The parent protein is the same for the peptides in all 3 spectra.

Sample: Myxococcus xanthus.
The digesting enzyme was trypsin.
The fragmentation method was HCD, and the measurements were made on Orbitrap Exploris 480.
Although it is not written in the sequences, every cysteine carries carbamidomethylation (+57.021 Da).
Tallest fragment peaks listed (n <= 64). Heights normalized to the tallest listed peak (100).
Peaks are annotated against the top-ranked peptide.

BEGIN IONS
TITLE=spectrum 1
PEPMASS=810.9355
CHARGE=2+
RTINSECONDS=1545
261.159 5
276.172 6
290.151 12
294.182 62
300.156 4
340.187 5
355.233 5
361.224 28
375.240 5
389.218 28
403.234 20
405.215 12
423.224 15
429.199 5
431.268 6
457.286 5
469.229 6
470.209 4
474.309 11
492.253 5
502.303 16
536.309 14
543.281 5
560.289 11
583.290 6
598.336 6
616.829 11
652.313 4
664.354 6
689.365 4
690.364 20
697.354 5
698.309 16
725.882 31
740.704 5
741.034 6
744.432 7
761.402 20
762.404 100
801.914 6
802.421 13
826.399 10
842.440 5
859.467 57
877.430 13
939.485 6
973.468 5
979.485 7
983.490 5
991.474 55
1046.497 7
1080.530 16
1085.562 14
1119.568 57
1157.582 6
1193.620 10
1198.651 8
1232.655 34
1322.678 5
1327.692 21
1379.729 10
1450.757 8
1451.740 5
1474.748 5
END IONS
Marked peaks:
y2 +FK: 294.182
y3 +E: 423.224
y4 +L: 536.309
y6 +PE: 762.404
y7 +D: 877.430
y8 +N: 991.474
y9 +K: 1119.568
y9 2+: 560.289
y10 +L: 1232.655
y10 2+: 616.829
y11 +F: 1379.729
y11 2+: 690.364
y12 +A: 1450.757
y12 2+: 725.882
y13 2+ +A: 761.402
b4: 389.218
b5 +L: 502.303
b8 +KND: 859.467
b10 +PE: 1085.562
b10 2+: 543.281
b11 +L: 1198.651
b12 +E: 1327.692
b12 2+: 664.354
b13 +F: 1474.748
y2-H2O: 276.172
y3-H2O: 405.215
y8-H2O: 973.468
b8-NH3: 842.440
b9-NH3: 939.485
a4: 361.224
a5: 474.309
prec-NH3 2+: 802.421
internal FL: 261.159
internal AAF: 290.151
internal PEL: 340.187
internal AAFL: 403.234
internal PELE: 469.229
Assignment: VAAFLKNDPELEFK, probability 99%

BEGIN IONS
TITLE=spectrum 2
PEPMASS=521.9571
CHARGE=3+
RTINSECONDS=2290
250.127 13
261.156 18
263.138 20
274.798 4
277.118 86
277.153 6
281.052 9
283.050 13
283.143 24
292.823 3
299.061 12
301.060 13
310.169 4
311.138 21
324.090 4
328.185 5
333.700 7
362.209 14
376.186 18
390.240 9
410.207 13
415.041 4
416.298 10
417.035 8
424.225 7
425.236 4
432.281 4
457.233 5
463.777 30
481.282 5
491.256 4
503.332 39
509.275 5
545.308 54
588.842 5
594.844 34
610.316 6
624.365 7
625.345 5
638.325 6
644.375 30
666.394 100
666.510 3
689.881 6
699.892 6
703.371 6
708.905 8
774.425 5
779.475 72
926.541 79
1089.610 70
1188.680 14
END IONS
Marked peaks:
y3 +LKR: 416.298
y4 +S: 503.332
y5 +Y: 666.394
y5 2+: 333.700
y6 +L: 779.475
y6 2+: 390.240
y7 +F: 926.541
y7 2+: 463.777
y8 +Y: 1089.610
y8 2+: 545.308
y9 +V: 1188.680
y9 2+: 594.844
y10 2+ +V: 644.375
y11 2+ +E: 708.905
b2 +FE: 277.118
b3 +V: 376.186
b5 +VY: 638.325
y11-H2O 2+: 699.892
internal VY: 263.138
internal LY: 277.153
internal YF-CO: 283.143
internal YF: 311.138
internal EVV: 328.185
internal VVY: 362.209
internal VYF: 410.207
internal YFL: 424.225
internal VVYF: 509.275
Assignment: FEVVYFLYSLKR, probability 99%

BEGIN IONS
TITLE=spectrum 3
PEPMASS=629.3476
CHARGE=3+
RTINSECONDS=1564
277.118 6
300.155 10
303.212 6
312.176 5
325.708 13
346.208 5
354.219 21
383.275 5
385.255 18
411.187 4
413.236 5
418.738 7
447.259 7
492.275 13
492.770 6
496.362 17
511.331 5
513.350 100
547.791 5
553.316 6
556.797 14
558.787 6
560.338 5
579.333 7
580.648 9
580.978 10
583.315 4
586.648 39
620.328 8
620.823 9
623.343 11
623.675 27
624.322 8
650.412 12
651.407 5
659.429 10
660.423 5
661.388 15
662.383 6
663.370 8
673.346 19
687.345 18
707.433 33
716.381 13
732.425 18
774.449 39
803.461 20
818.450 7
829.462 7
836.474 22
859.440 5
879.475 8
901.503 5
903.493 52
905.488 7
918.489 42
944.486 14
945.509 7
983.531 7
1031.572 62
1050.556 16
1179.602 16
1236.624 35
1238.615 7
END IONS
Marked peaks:
y2 +RK: 303.212
y4 +PL: 513.350
y5 +H: 650.412
y5 2+: 325.708
y6 +G: 707.433
y6 2+: 354.219
y7 +E: 836.474
y7 2+: 418.738
y8 +F: 983.531
y8 2+: 492.275
y9 2+ +E: 556.797
b3 +RIL: 383.275
b4 +L: 496.362
b5 +Y: 659.429
b6 +D: 774.449
b7 +E: 903.493
b8 +F: 1050.556
b9 +E: 1179.602
b10 +G: 1236.624
b11 2+ +H: 687.345
y9-H2O 2+: 547.791
prec-H2O 3+: 623.343
prec-NH3 3+: 623.675
internal EF: 277.118
Assignment: RILLYDEFEGHPLRK, probability 99%

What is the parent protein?
NADH-quinone oxidoreductase subunit C (nuoC, A0A4Y6CT84).

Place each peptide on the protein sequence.
VAAFLKNDPELEFK (35-48), FEVVYFLYSLKR (68-79), RILLYDEFEGHPLRK (129-143).

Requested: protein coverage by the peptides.
41 of 172 amino acid residues (24%).